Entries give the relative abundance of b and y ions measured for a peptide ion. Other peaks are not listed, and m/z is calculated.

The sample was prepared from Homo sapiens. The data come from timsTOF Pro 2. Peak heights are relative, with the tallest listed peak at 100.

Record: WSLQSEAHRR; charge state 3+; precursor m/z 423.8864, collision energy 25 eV
mz 270.162 intens 40 (y(4)++)
mz 274.119 intens 30 (b(2))
mz 331.220 intens 5 (y(2))
mz 334.683 intens 18 (y(5)++)
mz 378.199 intens 46 (y(6)++)
mz 442.228 intens 44 (y(7)++)
mz 468.279 intens 13 (y(3))
mz 498.770 intens 18 (y(8)++)
mz 539.316 intens 5 (y(4))
mz 542.286 intens 100 (y(9)++)
mz 548.270 intens 11 (b(9)++)
mz 668.359 intens 36 (y(5))
mz 755.391 intens 6 (y(6))
mz 883.449 intens 5 (y(7))

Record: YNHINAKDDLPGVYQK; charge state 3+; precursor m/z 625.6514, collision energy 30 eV
mz 275.171 intens 29 (y(2))
mz 346.192 intens 83 (y(6)++)
mz 415.172 intens 78 (b(3))
mz 438.235 intens 33 (y(3))
mz 478.733 intens 16 (b(8)++)
mz 536.246 intens 29 (b(9)++)
mz 592.788 intens 33 (b(10)++)
mz 594.325 intens 13 (y(5))
mz 691.377 intens 100 (y(6))
mz 730.891 intens 66 (y(13)++)
mz 1071.485 intens 30 (b(9))

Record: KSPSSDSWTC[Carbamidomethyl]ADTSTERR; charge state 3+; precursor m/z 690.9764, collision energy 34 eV
mz 331.220 intens 23 (y(2))
mz 375.199 intens 74 (y(6)++)
mz 561.310 intens 36 (y(4))
mz 598.770 intens 75 (y(10)++)
mz 602.278 intens 62 (b(6))
mz 691.810 intens 100 (y(11)++)
mz 735.326 intens 56 (y(12)++)
mz 749.390 intens 34 (y(6))
mz 836.355 intens 75 (y(14)++)
mz 879.871 intens 67 (y(15)++)
mz 928.397 intens 97 (y(16)++)
mz 971.913 intens 16 (y(17)++)
mz 1322.532 intens 18 (b(12))

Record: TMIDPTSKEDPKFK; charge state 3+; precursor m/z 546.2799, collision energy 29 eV
mz 260.168 intens 50 (y(4)++)
mz 294.181 intens 45 (y(2))
mz 422.276 intens 8 (y(3))
mz 446.250 intens 20 (y(7)++)
mz 461.206 intens 8 (b(4))
mz 489.766 intens 48 (y(8)++)
mz 519.329 intens 100 (y(4))
mz 540.290 intens 69 (y(9)++)
mz 588.817 intens 98 (y(10)++)
mz 634.356 intens 18 (y(5))
mz 646.330 intens 83 (y(11)++)
mz 659.307 intens 33 (b(6))
mz 702.872 intens 17 (y(12)++)
mz 763.398 intens 10 (y(6))
mz 768.392 intens 34 (y(13)++)
mz 978.525 intens 8 (y(8))
mz 1079.573 intens 18 (y(9))
mz 1176.626 intens 25 (y(10))